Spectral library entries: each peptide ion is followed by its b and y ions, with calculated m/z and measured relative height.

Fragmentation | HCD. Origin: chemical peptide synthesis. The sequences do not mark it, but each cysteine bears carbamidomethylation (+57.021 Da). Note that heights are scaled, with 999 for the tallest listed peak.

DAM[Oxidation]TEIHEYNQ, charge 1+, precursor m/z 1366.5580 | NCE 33
147.076	80	y1
261.119	72	y2
334.107	291	b3
424.183	134	y3
435.154	87	b4
564.197	450	b5
677.281	163	b6
690.284	999	y5
803.368	121	y6
814.340	391	b7
943.383	231	b8

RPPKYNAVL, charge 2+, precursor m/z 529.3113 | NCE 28
132.102	70	y1
231.170	214	y2
254.161	176	b2
351.214	45	b3
378.711	38	b6++
414.230	440	b7++
463.764	999	b8++
479.309	155	b4
642.372	138	b5
756.415	159	b6
827.452	373	b7
901.514	112	y8
926.521	88	b8

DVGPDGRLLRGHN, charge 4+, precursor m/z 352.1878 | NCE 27
133.061	374	y1
215.103	182	b2
308.182	149	y8+++
346.525	205	y9+++
378.876	682	y10+++
379.544	163	b11+++
397.883	937	y11+++
461.770	479	y8++
519.284	999	y9++
567.810	188	y10++
596.321	118	y11++
596.326	118	y5

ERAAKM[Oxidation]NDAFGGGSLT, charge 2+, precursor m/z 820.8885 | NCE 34
120.066	182	y1
233.150	626	y2
286.151	521	b2
320.182	43	y3
357.188	313	b3
377.203	105	y4
428.225	999	b4
434.225	40	y5
466.716	345	b8++
491.246	288	y6
502.235	259	b9++
556.320	747	b5
575.769	166	b10++
604.280	85	b11++
632.791	125	b12++
638.314	229	y7
661.301	156	b13++
703.356	186	b6
704.817	418	b14++
761.359	98	b15++
817.398	151	b7
932.425	581	b8
1003.463	360	b9
1150.531	285	b10
1207.552	98	b11
1264.574	42	b12
1321.595	86	b13
1408.627	96	b14

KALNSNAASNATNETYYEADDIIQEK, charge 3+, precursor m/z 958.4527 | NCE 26
147.113	57	y1
276.155	136	y2
404.214	324	y3
517.298	326	y4
572.291	105	b12++
612.293	89	y10++
629.313	95	b13++
630.382	152	y5
693.825	334	y11++
693.834	334	b14++
744.349	186	y12++
744.358	186	b15++
745.409	176	y6
808.870	55	y13++
825.890	86	b16++
860.436	398	y7
907.421	65	b17++
931.473	739	y8
971.943	55	b18++
1007.461	33	b19++
1042.528	74	b11
1060.516	808	y9
1122.488	79	b21++
1143.575	124	b12
1223.579	999	y10
1257.618	92	b13
1386.642	557	y11
1386.661	557	b14
1487.690	350	y12
1487.708	350	b15
1616.733	89	y13
1650.772	47	b16
1730.776	44	y14

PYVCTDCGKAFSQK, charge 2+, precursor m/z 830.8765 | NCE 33
147.113	201	y1
261.123	999	b2
275.171	128	y2
360.192	163	b3
362.203	649	y3
509.272	536	y4
520.222	70	b4
580.309	93	y5
651.284	124	y11++
700.818	421	y12++
736.297	59	b6
765.425	64	y7
782.350	165	y13++
925.456	153	y8
1081.444	43	b9
1141.531	167	y10
1152.481	102	b10
1299.550	114	b11
1301.561	304	y11
1386.582	83	b12
1400.630	383	y12

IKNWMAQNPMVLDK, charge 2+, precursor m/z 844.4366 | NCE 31
147.113	334	y1
242.186	578	b2
262.140	511	y2
356.229	454	b3
375.224	694	y3
474.292	283	y4
542.309	96	b4
673.349	142	b5
702.385	999	y6
771.384	110	b13++
787.895	646	y13++
816.428	612	y7
872.445	133	b7
944.487	289	y8
986.488	219	b8
1015.524	936	y9
1146.565	879	y10
1214.581	102	b10
1313.649	183	b11
1332.644	514	y11
1426.733	52	b12
1446.687	970	y12
1541.760	69	b13

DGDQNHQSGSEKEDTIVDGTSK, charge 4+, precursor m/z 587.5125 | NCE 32
147.113	246	y1
173.056	344	b2
234.145	369	y2
288.083	128	b3
303.658	83	y6++
335.193	81	y3
392.214	566	y4
507.241	978	y5
606.309	999	y6
644.636	89	y18+++
706.787	122	b13++
719.393	125	y7
733.354	130	y14++
764.301	122	b14++
776.870	149	y15++
814.825	90	b15++
820.441	159	y8
935.468	172	y9
1064.511	112	y10